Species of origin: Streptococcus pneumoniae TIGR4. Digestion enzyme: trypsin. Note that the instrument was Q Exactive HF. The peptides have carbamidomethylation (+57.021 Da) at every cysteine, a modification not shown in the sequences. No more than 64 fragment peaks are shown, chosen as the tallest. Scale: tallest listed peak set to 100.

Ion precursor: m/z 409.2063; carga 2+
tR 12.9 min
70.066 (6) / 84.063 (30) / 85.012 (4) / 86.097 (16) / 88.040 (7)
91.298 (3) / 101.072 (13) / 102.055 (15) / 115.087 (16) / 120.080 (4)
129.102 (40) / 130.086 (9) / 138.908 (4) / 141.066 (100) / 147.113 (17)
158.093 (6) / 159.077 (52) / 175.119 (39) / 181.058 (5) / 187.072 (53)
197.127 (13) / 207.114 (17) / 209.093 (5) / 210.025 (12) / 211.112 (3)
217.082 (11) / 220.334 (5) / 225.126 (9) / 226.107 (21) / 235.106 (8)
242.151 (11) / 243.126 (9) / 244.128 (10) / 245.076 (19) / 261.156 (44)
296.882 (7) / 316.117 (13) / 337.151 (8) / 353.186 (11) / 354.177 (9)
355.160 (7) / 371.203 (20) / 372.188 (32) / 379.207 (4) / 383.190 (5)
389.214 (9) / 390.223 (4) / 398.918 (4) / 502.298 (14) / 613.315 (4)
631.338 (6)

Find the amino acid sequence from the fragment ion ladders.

The precursor ion at m/z 409.2063 carries charge 2+, so its neutral mass is 816.398 Da.

y-ion ladder, read starting at the C-terminus, from H2O plus a proton (19.018):
y1 147.113: +128.095 = K
y2 261.156: +114.043 = N
y3 389.214: +128.058 = Q
y4 502.298: +113.084 = L/I
y5 631.338: +129.040 = E
Last y -> MH+ (whole peptide): 186.07 = possibly W, or A + D, or E + G (order not shown)

b ladder (N-terminus first), start = proton (1.007):
b ion 187.072: +186.065 = possibly W, or A + D, or E + G (order not shown)
b ion 316.117: +129.045 = E

Reading, N- to C-terminus: (186.065 Da)ELQNK (unresolved stretches are given as masses). I and L are not distinguished.

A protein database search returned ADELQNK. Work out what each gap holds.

186.065 = AD (calculated 186.064)
Peptide mass: 816.398 Da (calculated).

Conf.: secure
Peak annotations:
y1	147.113
y2	261.156
y3	389.214
y4	502.298
y5	631.338
b2	187.072
b3	316.117
y1-H2O	129.102
y1-NH3	130.086
y2-NH3	244.128
y3-H2O	371.203
y3-NH3	372.188
a2	159.077
imm(L/I)	86.097
imm(D)	88.040
imm(Q)	101.072
imm(E)	102.055